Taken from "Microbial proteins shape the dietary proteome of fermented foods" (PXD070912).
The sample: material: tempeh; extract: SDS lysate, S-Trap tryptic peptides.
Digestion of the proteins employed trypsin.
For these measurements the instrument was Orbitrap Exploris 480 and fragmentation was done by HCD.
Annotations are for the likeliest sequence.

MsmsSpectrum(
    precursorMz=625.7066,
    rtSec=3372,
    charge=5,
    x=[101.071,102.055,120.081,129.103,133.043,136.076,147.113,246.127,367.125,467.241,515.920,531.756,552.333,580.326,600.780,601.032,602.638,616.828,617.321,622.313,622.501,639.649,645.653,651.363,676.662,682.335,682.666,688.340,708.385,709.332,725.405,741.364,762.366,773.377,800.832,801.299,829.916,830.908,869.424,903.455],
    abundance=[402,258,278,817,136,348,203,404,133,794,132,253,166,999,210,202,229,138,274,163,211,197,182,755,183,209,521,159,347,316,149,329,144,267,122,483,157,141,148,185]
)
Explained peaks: 101.071 is imm(Q), 102.055 is imm(E), 120.081 is imm(F), 129.103 is y1-H2O, 136.076 is imm(Y), 147.113 is y1, 467.241 is b3, 515.920 is y13(3+), 531.756 is b9(2+), 552.333 is a4, 580.326 is b4, 602.638 is y15(3+), 645.653 is y16(3+), 651.363 is b5, 688.340 is y17(3+), 708.385 is b6, 709.332 is y12(2+), 741.364 is y7, 773.377 is y13(2+), 829.916 is y14(2+), 869.424 is y8, 903.455 is y15(2+)
Candidate peptides: {"RFYLAGN[Ammonia-loss]QEQEFLKYQQEQGGHQSQK": "50%", "RFYLAGNQ[Ammonia-loss]EQEFLKYQQEQGGHQSQK": "20%", "other": "30%"}
The site of the modification is ambiguous.
Neutral mass: 3123.497 Da